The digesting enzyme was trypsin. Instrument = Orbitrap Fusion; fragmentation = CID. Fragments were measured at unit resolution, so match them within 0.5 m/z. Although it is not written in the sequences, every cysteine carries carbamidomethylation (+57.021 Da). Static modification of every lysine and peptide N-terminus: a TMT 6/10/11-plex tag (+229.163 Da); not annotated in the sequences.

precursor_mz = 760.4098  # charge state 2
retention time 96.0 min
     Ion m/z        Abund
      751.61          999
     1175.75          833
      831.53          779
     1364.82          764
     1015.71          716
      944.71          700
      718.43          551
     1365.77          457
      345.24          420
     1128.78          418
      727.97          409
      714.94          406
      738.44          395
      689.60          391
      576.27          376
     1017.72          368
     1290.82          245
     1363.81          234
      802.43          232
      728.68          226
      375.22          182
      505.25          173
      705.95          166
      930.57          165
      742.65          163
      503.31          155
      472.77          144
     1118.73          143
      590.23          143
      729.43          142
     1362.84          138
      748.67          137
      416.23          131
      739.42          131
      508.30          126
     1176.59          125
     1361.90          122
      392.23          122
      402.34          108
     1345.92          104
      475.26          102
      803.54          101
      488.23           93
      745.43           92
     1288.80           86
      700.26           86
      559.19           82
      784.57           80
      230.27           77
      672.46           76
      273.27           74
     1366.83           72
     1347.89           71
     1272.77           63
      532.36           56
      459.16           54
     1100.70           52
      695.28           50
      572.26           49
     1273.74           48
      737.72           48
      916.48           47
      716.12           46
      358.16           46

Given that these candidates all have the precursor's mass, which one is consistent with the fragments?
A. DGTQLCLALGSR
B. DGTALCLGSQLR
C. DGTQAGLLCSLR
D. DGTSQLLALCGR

(D)

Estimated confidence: very strong
Peak labels: b1+ at 345.24 | y3-NH3+ at 375.22 | y3+ at 392.23 | b2+ at 402.34 | a3+ at 475.26 | y4-NH3+ at 488.23 | b3+ at 503.31 | y4+ at 505.25 | b4-H2O+ at 572.26 | y5+ at 576.27 | b4+ at 590.23 | y6-NH3+ at 672.46 | y6+ at 689.60 | b5-H2O+ at 700.26 | b5+ at 718.43 | precursor-H2O++ at 751.61 | y7+ at 802.43 | y7+ isotope at 803.54 | b6+ at 831.53 | a7+ at 916.48 | y8+ at 930.57 | b7+ at 944.71 | b8+ at 1015.71 | y9+ at 1017.72 | y10+ at 1118.73 | b9+ at 1128.78 | y11+ at 1175.75 | y11+ isotope at 1176.59 | b10+ at 1288.80 | b11+ at 1345.92